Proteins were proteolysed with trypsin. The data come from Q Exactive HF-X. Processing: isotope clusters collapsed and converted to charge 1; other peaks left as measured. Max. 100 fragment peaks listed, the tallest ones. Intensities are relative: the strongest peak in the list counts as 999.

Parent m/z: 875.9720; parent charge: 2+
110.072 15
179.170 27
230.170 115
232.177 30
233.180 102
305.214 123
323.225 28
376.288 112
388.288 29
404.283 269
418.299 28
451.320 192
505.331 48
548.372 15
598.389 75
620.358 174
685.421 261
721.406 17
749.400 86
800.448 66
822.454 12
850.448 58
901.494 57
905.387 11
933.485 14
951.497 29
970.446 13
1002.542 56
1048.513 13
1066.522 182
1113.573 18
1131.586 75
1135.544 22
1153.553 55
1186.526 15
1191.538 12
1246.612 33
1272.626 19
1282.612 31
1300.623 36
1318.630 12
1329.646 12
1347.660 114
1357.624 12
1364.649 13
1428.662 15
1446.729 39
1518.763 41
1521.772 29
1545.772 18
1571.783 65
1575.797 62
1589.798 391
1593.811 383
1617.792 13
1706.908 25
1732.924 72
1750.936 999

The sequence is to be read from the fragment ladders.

The precursor appears at m/z 875.9720 with charge 2+; its neutral mass is 1749.929 Da.

y series | from C-terminus | start H2O + H+ (19.018):
y1 451.320: +432.302 = K(+304.21)
y2 598.389: +147.069 = F
y3 685.421: +87.032 = S
y4 800.448: +115.027 = D
y5 901.494: +101.046 = T
y6 1002.542: +101.048 = T
y7 1131.586: +129.044 = E
y8 1246.612: +115.026 = D
y9 1347.660: +101.048 = T
The last y ion falls 403.28 short of MH+, which corresponds to V with the terminal +304.21

For the b series, read from the N-terminus and start from a proton (1.007):
b1 404.283: +403.276 = V with the terminal +304.21
b2 505.331: +101.048 = T
b3 620.358: +115.027 = D
b4 749.400: +129.042 = E
b5 850.448: +101.048 = T
b6 951.497: +101.049 = T
b7 1066.522: +115.025 = D
b8 1153.553: +87.031 = S
b9 1300.623: +147.070 = F
Remainder from the last b ion to MH+ minus water: 432.30 = K(+304.21)

Matched to (+304.21)-VTDETTDSFK(+304.21), 1749.928 Da calc.

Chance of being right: 0.99
Marked peaks:
305.214,intact tag
376.288,a1
404.283,b1
451.320,y1
505.331,b2
598.389,y2
620.358,b3
685.421,y3
721.406,a4
749.400,b4
800.448,y4
822.454,a5
850.448,b5
901.494,y5
933.485,b6-H2O
951.497,b6
1002.542,y6
1048.513,b7-H2O
1066.522,b7
1113.573,y7-H2O
1131.586,y7
1135.544,b8-H2O
1153.553,b8
1246.612,y8
1272.626,a9
1282.612,b9-H2O
1300.623,b9
1329.646,y9-H2O
1347.660,y9
1750.936,precursor